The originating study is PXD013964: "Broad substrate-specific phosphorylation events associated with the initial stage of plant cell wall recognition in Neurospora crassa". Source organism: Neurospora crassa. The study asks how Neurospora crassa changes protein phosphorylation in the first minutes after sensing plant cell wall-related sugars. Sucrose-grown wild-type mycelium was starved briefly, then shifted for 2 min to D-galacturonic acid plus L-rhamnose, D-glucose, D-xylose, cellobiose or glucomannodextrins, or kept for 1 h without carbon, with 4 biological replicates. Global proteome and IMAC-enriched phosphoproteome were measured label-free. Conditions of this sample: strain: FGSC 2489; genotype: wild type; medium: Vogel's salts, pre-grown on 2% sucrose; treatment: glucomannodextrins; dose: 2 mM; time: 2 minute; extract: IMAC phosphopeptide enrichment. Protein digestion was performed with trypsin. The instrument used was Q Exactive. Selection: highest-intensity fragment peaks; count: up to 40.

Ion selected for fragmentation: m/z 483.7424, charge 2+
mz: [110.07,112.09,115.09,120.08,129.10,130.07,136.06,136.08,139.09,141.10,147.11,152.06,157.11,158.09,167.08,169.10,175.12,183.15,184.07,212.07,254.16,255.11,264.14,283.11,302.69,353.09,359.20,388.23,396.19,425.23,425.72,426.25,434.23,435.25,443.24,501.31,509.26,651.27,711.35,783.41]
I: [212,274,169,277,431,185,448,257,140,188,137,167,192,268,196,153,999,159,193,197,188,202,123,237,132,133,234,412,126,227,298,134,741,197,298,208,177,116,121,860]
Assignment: IS[+79.9663]NALAAAR
Est. probability: 0.90
Alternatives: none in contention
Modified residues: phosphorylation on S2; Molecular formula: C37H68N13O15P; Calculated monoisotopic mass: 965.4695 Da; Mass error: +0.7 ppm; Backbone bonds with an ion: 3 of 8; Precursor neutral mass: 965.470 Da
Ions assigned:
y1: 175.12
y4: 388.23
imm(R-17): 112.09
y1-17: 158.09
y5: 501.31
y1-18: 157.11